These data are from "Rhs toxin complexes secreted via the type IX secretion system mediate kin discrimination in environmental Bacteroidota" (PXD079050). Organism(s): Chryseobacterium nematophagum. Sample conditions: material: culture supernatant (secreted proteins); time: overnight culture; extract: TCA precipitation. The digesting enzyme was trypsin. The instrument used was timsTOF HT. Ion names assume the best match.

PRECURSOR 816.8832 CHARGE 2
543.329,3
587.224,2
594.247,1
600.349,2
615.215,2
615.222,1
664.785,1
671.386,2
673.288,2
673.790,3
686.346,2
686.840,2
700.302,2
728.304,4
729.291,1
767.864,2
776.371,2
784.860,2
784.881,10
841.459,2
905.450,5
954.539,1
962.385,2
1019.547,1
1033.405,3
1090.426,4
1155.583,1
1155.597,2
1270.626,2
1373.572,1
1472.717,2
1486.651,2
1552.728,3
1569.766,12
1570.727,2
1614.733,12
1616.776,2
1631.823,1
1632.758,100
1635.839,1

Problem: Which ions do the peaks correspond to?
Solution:
y4	543.329
y5	600.349
y6	671.386
y8	905.450
y10	1155.597
y11	1270.626
y12 2+	686.346
y13	1472.717
b5	615.222
b6	728.304
b8	962.385
b9	1033.405
b10	1090.426
b11 2+	594.247
b12	1373.572
b13	1486.651
y8-CH4SO	841.459
y9-CH4SO	954.539
a5	587.224
prec-CH4SO 2+	784.881
prec	1632.758

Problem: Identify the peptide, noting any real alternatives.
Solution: C[+57.0215]TTDHISM[+15.9949]AGPWLK (confidence 99%)

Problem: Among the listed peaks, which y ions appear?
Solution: y4, y5, y6, y8, y10, y11, y12 and y13.

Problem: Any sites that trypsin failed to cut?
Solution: Zero missed sites.

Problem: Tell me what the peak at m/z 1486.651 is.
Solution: m/z 1486.651 is labelled b13, which refers to the first 13 residues (CTTDHISMAGPWL), charge 1+.

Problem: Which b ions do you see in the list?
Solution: b5, b6, b8, b9, b10, b11, b12 and b13.